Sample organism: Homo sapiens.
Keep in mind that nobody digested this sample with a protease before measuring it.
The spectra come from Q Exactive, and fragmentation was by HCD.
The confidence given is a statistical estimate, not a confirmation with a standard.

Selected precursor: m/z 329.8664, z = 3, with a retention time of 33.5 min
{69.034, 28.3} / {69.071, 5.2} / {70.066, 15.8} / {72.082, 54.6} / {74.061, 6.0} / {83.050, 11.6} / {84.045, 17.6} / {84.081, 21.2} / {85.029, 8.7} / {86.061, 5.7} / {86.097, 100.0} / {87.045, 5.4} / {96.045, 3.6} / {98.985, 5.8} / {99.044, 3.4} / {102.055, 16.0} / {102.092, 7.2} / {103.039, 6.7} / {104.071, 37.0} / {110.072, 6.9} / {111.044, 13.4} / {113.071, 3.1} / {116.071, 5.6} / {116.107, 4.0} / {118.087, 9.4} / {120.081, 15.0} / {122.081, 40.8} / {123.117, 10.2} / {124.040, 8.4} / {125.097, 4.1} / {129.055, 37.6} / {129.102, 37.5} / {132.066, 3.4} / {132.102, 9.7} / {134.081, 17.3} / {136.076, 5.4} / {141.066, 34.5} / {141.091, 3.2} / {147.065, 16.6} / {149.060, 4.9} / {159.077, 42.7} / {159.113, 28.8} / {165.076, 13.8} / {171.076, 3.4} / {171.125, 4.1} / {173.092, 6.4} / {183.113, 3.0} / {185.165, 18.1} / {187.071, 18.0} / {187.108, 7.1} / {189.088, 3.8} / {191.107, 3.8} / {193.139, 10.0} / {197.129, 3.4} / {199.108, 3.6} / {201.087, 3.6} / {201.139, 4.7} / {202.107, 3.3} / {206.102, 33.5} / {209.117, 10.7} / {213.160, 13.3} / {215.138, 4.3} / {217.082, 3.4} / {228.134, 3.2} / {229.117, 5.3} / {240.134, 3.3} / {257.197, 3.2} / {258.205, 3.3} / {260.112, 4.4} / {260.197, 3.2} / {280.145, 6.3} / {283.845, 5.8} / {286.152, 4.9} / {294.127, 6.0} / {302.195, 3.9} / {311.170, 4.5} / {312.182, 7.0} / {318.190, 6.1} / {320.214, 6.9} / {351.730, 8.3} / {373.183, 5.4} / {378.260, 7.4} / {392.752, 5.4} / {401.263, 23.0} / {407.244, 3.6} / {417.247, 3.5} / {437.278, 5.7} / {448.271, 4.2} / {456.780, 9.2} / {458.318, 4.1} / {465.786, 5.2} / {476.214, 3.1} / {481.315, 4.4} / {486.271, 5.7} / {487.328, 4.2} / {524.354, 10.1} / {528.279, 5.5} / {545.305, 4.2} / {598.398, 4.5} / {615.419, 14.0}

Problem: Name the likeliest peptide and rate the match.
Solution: GESVKKIQV (0.98)

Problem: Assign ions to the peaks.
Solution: 72.08 (imm V), 84.05 (imm E-H2O), 84.08 (imm K-NH3), 86.10 (imm L/I), 102.06 (imm E), 118.09 (y1+), 159.08 (a2+), 187.07 (b2+), 228.13 (y2-H2O+), 229.12 (y2-NH3+), 392.75 (y7-NH3++), 401.26 (y7++), 456.78 (y8-H2O++), 465.79 (y8++), 487.33 (y4+), 598.40 (y5-NH3+), 615.42 (y5+)

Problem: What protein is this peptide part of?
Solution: Cell growth-regulating nucleolar protein (LYAR, Q9NX58), residues 10 to 18.

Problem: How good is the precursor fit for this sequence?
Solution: Expected m/z 329.8660; deviation +1.3 ppm.

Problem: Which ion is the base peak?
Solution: m/z 86.097 is assigned as imm L/I, that is, the immonium ion of leucine or isoleucine.